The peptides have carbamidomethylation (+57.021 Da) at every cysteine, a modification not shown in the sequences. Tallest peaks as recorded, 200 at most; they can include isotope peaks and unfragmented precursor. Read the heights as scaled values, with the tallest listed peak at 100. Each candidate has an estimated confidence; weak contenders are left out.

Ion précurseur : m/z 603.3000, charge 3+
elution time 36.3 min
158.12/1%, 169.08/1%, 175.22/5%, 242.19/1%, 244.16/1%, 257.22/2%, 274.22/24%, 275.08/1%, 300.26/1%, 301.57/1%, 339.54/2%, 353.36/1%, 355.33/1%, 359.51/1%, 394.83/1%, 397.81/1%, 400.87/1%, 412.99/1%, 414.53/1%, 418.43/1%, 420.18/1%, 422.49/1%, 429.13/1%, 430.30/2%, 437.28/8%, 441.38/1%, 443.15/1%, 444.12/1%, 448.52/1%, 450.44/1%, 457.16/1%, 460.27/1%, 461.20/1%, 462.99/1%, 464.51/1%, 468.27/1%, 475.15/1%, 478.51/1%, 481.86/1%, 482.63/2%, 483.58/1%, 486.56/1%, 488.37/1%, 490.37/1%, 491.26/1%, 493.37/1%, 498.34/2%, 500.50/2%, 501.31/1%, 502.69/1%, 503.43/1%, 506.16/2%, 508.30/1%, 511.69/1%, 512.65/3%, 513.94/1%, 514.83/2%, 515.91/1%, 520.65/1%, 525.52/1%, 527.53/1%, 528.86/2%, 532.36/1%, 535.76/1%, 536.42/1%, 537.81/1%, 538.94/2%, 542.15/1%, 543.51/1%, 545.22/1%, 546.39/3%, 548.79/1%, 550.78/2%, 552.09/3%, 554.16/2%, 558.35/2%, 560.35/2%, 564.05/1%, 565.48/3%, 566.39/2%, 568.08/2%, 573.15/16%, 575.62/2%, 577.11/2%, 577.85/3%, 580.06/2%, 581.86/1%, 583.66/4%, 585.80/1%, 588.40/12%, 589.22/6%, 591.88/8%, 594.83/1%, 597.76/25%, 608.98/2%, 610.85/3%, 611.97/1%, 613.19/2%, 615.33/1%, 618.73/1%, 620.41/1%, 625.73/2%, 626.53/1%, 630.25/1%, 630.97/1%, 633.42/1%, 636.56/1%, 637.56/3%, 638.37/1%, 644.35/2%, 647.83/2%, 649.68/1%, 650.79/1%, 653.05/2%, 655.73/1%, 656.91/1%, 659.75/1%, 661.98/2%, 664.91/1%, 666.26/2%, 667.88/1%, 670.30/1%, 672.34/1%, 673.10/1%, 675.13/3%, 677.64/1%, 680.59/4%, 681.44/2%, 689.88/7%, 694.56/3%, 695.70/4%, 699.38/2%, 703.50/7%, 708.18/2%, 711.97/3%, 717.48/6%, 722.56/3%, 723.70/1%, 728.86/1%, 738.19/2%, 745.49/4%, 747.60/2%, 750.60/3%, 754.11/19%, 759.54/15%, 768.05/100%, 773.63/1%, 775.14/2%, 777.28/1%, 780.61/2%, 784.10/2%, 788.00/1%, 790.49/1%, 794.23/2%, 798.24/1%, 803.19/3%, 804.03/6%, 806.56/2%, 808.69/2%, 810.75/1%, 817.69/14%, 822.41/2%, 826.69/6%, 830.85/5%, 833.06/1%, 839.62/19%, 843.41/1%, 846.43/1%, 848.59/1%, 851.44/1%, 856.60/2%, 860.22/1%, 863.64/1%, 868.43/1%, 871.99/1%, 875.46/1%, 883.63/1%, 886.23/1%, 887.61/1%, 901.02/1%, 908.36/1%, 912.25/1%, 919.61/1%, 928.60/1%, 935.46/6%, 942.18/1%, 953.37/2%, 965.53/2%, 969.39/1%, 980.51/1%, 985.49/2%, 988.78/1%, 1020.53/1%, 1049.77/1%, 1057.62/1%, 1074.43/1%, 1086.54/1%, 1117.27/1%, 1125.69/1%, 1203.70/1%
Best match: ICRQFTEREQGEVR
Confidence in the match: near certain
Theoretical neutral mass: 1806.8795 Da
Precursor error: -0.7 ppm
Bonds covered: 8 of 13
Protein match: Ubiquitin carboxyl-terminal hydrolase (UCHL1, A0A6J0T016)
Organism: Pogona vitticeps
Order not shown by the fragments: I1-R3, Q4-T6, E12-V13
Peaks accounted for:
  175.22 y1
  274.22 y2 or b2
  437.28 y7++
  546.39 b8++
  588.40 y5
  589.22 y5 M+1
  597.76 p-H2O+++
  610.85 b9++
  675.13 b10++
  689.88 y11++
  703.50 b11++
  717.48 y6
  768.05 b12++ or y12++
  806.56 b6
  817.69 b13++
  935.46 b7

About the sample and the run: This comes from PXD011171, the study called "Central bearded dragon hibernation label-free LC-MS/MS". Taxonomy: Pogona vitticeps. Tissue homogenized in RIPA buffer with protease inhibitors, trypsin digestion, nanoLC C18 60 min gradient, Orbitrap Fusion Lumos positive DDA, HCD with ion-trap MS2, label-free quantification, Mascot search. The peptides come from proteins digested with trypsin. Instrument | Orbitrap Fusion Lumos. Fragments were measured at unit resolution, so match them within 0.5 m/z.